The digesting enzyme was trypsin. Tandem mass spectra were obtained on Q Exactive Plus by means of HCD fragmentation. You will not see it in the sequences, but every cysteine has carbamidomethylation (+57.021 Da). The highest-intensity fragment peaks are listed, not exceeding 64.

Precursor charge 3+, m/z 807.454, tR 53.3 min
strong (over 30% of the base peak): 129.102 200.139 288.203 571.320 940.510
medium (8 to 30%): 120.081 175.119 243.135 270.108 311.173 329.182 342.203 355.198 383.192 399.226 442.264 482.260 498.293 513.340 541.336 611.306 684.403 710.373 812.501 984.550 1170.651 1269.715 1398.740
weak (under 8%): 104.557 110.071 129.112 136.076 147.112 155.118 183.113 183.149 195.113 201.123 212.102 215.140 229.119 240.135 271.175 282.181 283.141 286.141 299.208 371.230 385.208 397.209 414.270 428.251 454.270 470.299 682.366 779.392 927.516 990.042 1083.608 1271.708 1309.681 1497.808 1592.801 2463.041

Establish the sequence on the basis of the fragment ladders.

Precursor (3+) at m/z 807.454: neutral mass 2419.340 Da.

y ions: C-terminus first, starting mass water plus a proton (19.018):
y1 175.119: +156.101 = R
y2 288.203: +113.084 = L/I
y(n) 571.320: +283.117 = possibly P + W (order not shown)
y(n) 684.403: +113.083 = L/I
y(n) 812.501: +128.098 = K
y(n) 927.516: +115.015 = D
y(n) 984.550: +57.034 = G
y(n) 1083.608: +99.058 = V
y(n) 1170.651: +87.043 = S
y(n) 1269.715: +99.064 = V
y(n) 1398.740: +129.025 = E
y(n) 1497.808: +99.068 = V
Subtracting the last y ion from MH+: 922.54 = residues left unassigned

b ions in order from the N-terminus, measured from a proton (1.007):
b2 200.139: +199.132 = possibly A + K (order not shown)
b3 329.182: +129.043 = E
b4 442.264: +113.082 = L/I
b5 541.336: +99.072 = V

Joining the ladders at b 541.336 and y 1497.808: 382.21 = residues left unassigned

From these steps alone: <gap 199.132>ELV<gap 382.21>VEVSVGDKL<gap 283.117>LR. L is written for L/I.

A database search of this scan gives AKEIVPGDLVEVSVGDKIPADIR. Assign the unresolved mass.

199.132: AK, 199.132 by calculation
382.21: PGDL, 382.185 by calculation
283.117: PAD, 283.117 by calculation
Calculated mass 2419.332 Da; observed 2419.340 Da.

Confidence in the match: secure, 99%
Peak annotations: 288.203 = y2, 571.320 = y5, 940.510 = y18++, 200.139 = b2, 1170.651 = y11, 270.108 = int(PGD), 329.182 = b3, 984.550 = y9, 383.192 = int(PGDL), 611.306 = int(PGDLVE), 541.336 = b5, 812.501 = y7, 243.135 = int(EI), 311.173 = b3-H2O, 175.119 = y1, 442.264 = b4, 482.260 = int(PGDLV), 1269.715 = y12, 513.340 = a5, 1398.740 = y13, 342.203 = int(EIV), 684.403 = y6, 183.113 = b2-NH3, 286.141 = int(GDL), 215.140 = int(EI-CO), 1083.608 = y10, 414.270 = a4, 385.208 = int(GDLV), 1497.808 = y14, 470.299 = int(KEIV), 990.042 = y19++, 201.123 = int(DL-CO), 454.270 = int(DKIP), 229.119 = int(DL), 129.112 = imm R, 397.209 = b8-NH3++, 927.516 = y8, 271.175 = b5++, 282.181 = int(IPA), 371.230 = int(KEI)